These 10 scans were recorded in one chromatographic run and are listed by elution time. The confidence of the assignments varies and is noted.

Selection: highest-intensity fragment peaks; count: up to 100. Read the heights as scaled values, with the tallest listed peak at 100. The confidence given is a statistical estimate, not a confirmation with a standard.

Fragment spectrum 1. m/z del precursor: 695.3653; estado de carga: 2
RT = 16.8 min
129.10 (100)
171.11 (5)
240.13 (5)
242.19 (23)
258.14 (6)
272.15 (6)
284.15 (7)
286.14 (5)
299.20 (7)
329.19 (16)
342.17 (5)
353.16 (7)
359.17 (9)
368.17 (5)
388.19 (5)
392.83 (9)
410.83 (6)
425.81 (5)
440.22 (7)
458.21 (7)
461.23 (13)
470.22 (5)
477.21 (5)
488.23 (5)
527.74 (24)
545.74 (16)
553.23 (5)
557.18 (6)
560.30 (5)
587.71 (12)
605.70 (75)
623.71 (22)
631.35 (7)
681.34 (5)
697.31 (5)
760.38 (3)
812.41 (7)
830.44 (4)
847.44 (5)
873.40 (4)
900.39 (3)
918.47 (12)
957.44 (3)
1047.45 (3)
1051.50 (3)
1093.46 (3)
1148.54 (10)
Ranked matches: {"LKTEASEAVDQAK": "probable, 90%"}
Elemental formula: C58H100N16O23
Precursor mass error: +1.0 ppm
Precursor neutral mass: 1388.716 Da
Stretches of unproven order: L1-K2, T3-S6, D10-K13
Peak identities: y1-H2O at 129.10, b2 at 242.19, y4 at 461.23, y11 at 1148.54, y6 at 631.35, b8-H2O at 812.41, y5 at 560.30, b8 at 830.44, y7 at 760.38

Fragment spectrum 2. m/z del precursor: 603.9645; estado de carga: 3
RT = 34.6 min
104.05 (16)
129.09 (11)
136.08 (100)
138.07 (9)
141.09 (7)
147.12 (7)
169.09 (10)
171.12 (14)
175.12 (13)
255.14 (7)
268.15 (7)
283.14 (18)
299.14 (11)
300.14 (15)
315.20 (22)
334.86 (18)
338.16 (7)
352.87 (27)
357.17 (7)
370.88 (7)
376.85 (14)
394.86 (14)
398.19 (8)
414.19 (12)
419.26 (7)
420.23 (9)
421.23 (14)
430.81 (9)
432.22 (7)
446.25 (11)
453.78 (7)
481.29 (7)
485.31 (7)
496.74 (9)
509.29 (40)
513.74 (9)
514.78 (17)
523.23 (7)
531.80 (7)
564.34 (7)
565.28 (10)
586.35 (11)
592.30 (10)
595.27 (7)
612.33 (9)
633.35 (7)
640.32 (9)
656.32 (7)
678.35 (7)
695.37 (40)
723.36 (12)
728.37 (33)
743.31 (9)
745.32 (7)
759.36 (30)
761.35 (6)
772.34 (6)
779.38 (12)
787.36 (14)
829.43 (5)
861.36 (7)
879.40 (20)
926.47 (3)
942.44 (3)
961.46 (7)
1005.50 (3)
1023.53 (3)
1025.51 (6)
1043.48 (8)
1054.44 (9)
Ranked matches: {"RPSPAMM(+15.99)PPTPGQMPAK": "uncertain, 50%", "RPSPAM(+15.99)MPPTPGQMPAK": "uncertain, 45%"}
Too few site-determining ions to place the modification firmly.
Precursor neutral mass: 1808.872 Da
Peak identities for the first candidate: b5 at 509.29, y7 at 728.37, y3 at 315.20, imm. M at 104.05, b7 at 787.36, b7-CH4SO at 723.36, y4 at 446.25, b6 at 640.32, b4-H2O at 420.23, a6 at 612.33, b5²⁺ at 255.14, y8 at 829.43, y9 at 926.47, y10-H2O at 1005.50, y10 at 1023.53

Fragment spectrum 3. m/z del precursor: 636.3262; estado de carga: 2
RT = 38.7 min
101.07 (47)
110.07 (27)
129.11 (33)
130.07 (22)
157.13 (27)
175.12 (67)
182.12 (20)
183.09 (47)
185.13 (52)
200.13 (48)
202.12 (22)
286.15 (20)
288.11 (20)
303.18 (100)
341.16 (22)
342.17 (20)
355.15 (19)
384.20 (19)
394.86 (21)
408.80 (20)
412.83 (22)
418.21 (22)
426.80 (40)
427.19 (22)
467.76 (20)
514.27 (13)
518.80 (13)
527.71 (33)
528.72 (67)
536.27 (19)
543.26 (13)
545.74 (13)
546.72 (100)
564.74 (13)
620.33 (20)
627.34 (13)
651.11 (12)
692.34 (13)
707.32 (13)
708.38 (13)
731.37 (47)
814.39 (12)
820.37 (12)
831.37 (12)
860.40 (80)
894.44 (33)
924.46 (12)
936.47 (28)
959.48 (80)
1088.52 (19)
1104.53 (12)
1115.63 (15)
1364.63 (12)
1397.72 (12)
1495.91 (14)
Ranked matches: {"LAQVEAELDQR": "probable, 90%"}
Elemental formula: C53H90N16O20
Precursor mass error: -10.9 ppm
Precursor neutral mass: 1270.638 Da
Stretches of unproven order: L1-Q3, A6-L8
Peak identities: y2 at 303.18, y7 at 860.40, y8 at 959.48, y1 at 175.12, imm. Q at 101.07, y6 at 731.37, a2 at 157.13, y3 at 418.21, y2-NH3 at 286.15, y4-NH3 at 514.27, prec-H2O²⁺ at 627.34

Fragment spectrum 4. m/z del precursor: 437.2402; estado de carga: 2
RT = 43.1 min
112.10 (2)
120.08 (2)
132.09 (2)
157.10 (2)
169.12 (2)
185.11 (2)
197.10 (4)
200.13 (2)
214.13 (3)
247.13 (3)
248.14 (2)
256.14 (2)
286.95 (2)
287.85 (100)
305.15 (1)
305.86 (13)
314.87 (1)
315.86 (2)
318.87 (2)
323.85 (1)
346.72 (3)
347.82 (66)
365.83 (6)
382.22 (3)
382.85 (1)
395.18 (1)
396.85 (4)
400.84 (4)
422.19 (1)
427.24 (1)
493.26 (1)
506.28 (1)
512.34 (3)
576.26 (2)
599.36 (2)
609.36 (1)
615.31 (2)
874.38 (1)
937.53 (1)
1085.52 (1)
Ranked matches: {"GRVNLSDL": "probable, 90%"}
Elemental formula: C36H64N12O13
Precursor mass error: -6.6 ppm
Precursor neutral mass: 872.466 Da
Stretches of unproven order: G1-R2, V3-N4, L5-S6, D7-L8
Peak identities: b2-NH3 at 197.10, b2 at 214.13, y2 at 247.13, b4 at 427.24

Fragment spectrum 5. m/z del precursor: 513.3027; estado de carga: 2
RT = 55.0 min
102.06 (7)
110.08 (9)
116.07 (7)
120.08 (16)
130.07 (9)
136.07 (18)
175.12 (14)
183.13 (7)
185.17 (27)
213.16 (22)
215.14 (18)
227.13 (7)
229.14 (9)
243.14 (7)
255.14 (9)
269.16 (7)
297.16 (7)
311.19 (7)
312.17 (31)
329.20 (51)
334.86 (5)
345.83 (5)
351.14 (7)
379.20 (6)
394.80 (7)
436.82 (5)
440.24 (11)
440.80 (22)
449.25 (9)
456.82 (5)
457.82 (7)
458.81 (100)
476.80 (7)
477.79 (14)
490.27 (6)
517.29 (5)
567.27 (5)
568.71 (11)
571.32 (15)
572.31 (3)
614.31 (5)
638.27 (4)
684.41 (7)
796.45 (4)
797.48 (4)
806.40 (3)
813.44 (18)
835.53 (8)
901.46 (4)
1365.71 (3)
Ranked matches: {"LVELLEPGR": "secure, 99%"}
Elemental formula: C46H80N12O14
Precursor mass error: -0.8 ppm
Precursor neutral mass: 1024.591 Da
Stretches of unproven order: L1-V2, L5-E6, P7-G8
Peak identities: y3 at 329.20, y3-NH3 at 312.17, y7 at 813.44, y5 at 571.32, y1 at 175.12, y3-H2O at 311.19, y6 at 684.41

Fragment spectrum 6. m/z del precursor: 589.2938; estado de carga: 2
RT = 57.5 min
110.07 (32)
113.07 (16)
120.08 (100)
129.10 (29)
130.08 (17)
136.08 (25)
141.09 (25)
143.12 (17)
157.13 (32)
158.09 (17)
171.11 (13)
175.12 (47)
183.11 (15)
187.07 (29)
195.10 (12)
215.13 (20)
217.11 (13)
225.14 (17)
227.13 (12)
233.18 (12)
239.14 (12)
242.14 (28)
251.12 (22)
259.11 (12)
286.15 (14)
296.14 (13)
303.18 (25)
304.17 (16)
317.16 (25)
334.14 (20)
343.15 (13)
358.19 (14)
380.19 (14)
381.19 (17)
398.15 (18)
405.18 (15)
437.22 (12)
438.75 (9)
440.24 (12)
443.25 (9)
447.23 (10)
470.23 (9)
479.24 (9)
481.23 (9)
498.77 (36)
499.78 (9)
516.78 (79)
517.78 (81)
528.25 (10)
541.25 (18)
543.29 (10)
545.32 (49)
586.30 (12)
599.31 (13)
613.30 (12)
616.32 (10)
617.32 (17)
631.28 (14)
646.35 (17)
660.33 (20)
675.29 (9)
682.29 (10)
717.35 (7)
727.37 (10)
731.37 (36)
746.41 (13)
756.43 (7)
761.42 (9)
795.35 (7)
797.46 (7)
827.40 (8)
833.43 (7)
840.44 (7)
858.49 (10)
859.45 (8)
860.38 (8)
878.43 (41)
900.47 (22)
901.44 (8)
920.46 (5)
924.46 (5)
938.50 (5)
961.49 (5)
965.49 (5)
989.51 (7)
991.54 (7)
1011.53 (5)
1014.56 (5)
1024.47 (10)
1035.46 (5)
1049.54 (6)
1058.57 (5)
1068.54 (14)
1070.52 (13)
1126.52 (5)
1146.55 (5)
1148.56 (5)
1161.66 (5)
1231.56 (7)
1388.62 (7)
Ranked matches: {"GEIFADLEQR": "secure, 99%"}
Elemental formula: C51H80N14O18
Precursor mass error: -3.8 ppm
Precursor neutral mass: 1176.573 Da
Stretches of unproven order: G1-E2, D6-E8
Peak identities: imm. F at 120.08, y1 at 175.12, y7 at 878.43, y6 at 731.37, b2 at 187.07, y2 at 303.18, y5 at 660.33, y1-NH3 at 158.09, y2-NH3 at 286.15, b4 at 447.23

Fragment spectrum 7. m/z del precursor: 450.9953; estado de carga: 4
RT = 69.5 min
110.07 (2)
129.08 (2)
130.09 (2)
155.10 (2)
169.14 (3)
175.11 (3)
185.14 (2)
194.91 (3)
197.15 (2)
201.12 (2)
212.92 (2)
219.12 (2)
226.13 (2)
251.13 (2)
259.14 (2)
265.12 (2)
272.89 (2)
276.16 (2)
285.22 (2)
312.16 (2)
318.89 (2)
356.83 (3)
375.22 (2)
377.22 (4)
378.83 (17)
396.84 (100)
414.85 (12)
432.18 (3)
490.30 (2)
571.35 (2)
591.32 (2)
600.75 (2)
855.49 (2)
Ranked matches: {"YMHLKDLPVDVLTTR": "probable, 90%"}
Elemental formula: C81H133N21O23S
Precursor mass error: -4.6 ppm
Precursor neutral mass: 1799.952 Da
Stretches of unproven order: Y1-H3, L4-V11, T14-R15
Peak identities: y3 at 377.22, b3 at 432.18, imm. H at 110.07, y2 at 276.16, y4 at 490.30, y2-NH3 at 259.14, y5-H2O at 571.35

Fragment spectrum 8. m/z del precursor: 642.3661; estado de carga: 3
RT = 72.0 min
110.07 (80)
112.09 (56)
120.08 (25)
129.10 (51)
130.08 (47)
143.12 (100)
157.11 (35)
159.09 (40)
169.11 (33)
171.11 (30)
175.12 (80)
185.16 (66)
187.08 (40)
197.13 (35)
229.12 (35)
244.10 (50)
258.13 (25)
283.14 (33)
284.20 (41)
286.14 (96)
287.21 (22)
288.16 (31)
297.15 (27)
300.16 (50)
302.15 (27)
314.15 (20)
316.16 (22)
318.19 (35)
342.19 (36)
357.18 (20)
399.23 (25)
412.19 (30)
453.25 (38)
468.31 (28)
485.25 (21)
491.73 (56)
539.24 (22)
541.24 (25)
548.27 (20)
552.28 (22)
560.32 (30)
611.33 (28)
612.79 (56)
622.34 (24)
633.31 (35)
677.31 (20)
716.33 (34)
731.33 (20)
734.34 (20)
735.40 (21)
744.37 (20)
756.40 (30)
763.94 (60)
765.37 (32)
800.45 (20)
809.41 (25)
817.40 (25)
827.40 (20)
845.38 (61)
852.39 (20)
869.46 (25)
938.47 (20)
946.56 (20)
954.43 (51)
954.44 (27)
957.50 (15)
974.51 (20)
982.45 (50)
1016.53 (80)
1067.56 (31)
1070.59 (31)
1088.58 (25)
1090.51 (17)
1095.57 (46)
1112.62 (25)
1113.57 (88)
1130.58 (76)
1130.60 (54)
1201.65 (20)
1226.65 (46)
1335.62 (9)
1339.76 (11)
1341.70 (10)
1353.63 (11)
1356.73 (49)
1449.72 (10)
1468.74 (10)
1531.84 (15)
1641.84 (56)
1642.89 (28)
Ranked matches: {"GLIDAVILPSETRGQISR": "probable, 90%"}
Elemental formula: C83H145N25O27
Precursor mass error: +1.2 ppm
Precursor neutral mass: 1924.076 Da
Stretches of unproven order: G1-L2, A5-I7, P9-R13, G14-S17
Peak identities: a2 at 143.12, internal DAV at 286.14, y10-NH3 at 1113.57, y9-NH3 at 1016.53, y1 at 175.12, y14²⁺ at 763.94, y10 at 1130.60, internal IDA at 300.16, y11-NH3 at 1226.65, b3 at 284.20, internal RGQ at 342.19, b2 at 171.11, y5 at 560.32, b4 at 399.23, y11²⁺ at 622.34, y7-NH3 at 800.45, y12-NH3 at 1339.76

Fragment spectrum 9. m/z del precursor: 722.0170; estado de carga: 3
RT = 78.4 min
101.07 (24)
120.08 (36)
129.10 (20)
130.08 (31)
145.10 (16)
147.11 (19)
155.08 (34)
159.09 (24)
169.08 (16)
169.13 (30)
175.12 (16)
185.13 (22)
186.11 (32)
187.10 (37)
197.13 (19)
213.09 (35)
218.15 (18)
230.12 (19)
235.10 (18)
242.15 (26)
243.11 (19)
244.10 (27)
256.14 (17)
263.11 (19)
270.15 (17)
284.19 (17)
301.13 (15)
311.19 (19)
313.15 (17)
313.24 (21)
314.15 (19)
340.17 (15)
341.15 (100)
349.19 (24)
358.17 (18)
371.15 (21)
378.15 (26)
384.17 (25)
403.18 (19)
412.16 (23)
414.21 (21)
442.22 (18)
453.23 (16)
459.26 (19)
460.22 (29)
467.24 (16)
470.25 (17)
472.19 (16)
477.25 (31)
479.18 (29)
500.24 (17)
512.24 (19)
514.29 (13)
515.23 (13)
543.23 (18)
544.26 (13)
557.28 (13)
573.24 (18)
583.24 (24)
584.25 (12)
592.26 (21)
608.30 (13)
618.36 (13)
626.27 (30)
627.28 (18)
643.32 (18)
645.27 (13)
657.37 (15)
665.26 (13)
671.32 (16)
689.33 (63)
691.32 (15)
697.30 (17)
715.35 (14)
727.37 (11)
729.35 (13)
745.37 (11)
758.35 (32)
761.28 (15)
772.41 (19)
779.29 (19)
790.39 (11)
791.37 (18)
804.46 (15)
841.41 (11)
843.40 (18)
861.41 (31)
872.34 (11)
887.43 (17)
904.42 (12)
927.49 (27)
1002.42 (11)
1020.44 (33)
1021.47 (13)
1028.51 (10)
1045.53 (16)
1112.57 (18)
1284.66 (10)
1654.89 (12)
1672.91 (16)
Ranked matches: {"IQGGWTDFDVAIATPDQMAK": "secure, 99%"}
Elemental formula: C96H146N24O31S
Precursor mass error: -0.7 ppm
Precursor neutral mass: 2163.029 Da
Stretches of unproven order: I1-Q2, G3-T6, F8-D9, A11-I12, A13-T14, P15-D16
Peak identities: internal PDQ at 341.15, y6 at 689.33, imm. F at 120.08, b9 at 1020.44, b7 at 758.35, y8 at 861.41, y4 at 477.25, y4-NH3 at 460.22, b2 at 242.15, y3 at 349.19, imm. W at 159.09, y1-H2O at 129.10, internal QGG at 243.11, y1 at 147.11, b6 at 643.32, y8-H2O at 843.40, y2 at 218.15, y6-H2O at 671.32, y10 at 1045.53, b9-H2O at 1002.42, y10-NH3 at 1028.51

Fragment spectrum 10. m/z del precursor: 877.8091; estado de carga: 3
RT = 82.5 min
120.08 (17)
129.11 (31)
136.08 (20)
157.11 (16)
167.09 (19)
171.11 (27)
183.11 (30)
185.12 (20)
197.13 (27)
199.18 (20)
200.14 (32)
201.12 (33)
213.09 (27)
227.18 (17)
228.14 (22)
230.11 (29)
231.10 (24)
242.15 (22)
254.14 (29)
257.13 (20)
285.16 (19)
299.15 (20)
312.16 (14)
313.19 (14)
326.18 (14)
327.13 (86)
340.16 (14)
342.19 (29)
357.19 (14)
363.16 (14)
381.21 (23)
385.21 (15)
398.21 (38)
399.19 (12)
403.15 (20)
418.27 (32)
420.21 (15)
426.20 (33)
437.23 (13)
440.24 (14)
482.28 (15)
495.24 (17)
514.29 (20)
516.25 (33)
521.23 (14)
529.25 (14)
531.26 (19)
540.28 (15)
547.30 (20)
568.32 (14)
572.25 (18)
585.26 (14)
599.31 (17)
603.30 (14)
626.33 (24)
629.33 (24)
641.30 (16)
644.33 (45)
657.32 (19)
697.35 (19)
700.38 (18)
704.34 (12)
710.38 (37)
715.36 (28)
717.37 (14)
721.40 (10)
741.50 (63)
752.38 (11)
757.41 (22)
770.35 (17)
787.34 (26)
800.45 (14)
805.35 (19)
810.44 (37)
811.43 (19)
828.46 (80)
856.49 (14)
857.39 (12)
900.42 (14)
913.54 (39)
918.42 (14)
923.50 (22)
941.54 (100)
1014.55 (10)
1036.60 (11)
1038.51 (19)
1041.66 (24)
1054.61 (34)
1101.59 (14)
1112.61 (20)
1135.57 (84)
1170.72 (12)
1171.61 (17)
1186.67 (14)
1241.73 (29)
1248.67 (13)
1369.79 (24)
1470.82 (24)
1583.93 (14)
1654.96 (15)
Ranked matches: {"ILAKTGDELLVTEIPDNVYESLAK": "probable, 90%"}
Elemental formula: C118H195N27O40
Precursor mass error: +0.0 ppm
Precursor neutral mass: 2630.405 Da
Stretches of unproven order: A3-E8, V11-E13, N17-V18, S21-K24
Peak identities: b9 at 941.54, internal PDN at 327.13, y10 at 1135.57, b8 at 828.46, a9 at 913.54, y6 at 710.38, b8-H2O at 810.44, b10 at 1054.61, y2-NH3 at 201.12, y2-H2O at 200.14, y4 at 418.27, y1-H2O at 129.11, y8 at 923.50, y5 at 547.30, a2 at 199.18, y9 at 1038.51, b8-NH3 at 811.43, b2 at 227.18, y11 at 1248.67, b10-H2O at 1036.60

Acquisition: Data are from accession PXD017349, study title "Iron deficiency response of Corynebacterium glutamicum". Sample organism: Corynebacterium glutamicum ATCC 13032. The study examines how the soil bacterium Corynebacterium glutamicum adjusts its proteome to iron limitation during growth in glucose minimal medium. Wild-type cells were grown with regular (36 µM) or low (1 µM) iron in biological triplicates, with technical replicates, and harvested in late exponential phase. They were analysed by shotgun nanoLC-MS/MS and SWATH-MS quantification. Cells disrupted by bead beating; soluble proteins digested in solution with trypsin; ultrafiltered through a 10 kDa filter; nanoLC-MS/MS shotgun (DDA) and SWATH-MS on a TripleTOF 6600. Experimental condition: strain: ATCC 13032; genotype: wild type; material: cells; medium: glucose minimal medium; time: late exponential phase; treatment: regular iron; dose: 36 µM iron. Digestion was done with trypsin. Note that the instrument was TripleTOF 6600.